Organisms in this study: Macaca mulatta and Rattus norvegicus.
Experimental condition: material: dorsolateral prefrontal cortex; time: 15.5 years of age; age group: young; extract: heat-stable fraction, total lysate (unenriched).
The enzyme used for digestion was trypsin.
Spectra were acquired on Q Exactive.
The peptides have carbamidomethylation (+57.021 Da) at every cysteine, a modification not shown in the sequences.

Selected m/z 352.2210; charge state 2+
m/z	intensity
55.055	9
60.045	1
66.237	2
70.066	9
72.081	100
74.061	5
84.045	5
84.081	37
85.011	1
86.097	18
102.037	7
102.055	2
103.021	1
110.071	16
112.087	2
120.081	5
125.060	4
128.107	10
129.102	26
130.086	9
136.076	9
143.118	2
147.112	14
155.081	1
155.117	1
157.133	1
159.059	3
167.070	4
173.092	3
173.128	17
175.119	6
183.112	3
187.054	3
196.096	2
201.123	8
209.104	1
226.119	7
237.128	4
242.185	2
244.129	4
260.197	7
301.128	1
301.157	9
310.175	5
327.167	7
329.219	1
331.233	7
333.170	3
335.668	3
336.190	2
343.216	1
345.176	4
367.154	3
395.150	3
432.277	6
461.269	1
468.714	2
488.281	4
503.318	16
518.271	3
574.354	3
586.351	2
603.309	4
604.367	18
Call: VTATALK 99%
Elemental formula: C31H58N8O10 | Calculated monoisotopic mass: 702.4276 Da | Precursor error: -0.2 ppm | Share of listed intensity explained: 66% | Bond coverage: 6 of 6 | Order taken from the database: none
Assigned peaks: 72.08 immonium V, 84.08 immonium K-NH3, 129.10 y1-H2O, 604.37 y6, 86.10 immonium L/I, 173.13 a2, 503.32 y5, 147.11 y1, 130.09 y1-NH3, 201.12 b2, 260.20 y2, 226.12 int ATA-H2O, 331.23 y3, 432.28 y4, 74.06 immonium T, 345.18 int TATA, 244.13 int ATA, 183.11 b2-H2O, 173.09 int TA, 586.35 y6-H2O, 242.19 y2-H2O, 155.08 int TA-H2O, 343.22 precursor-H2O^2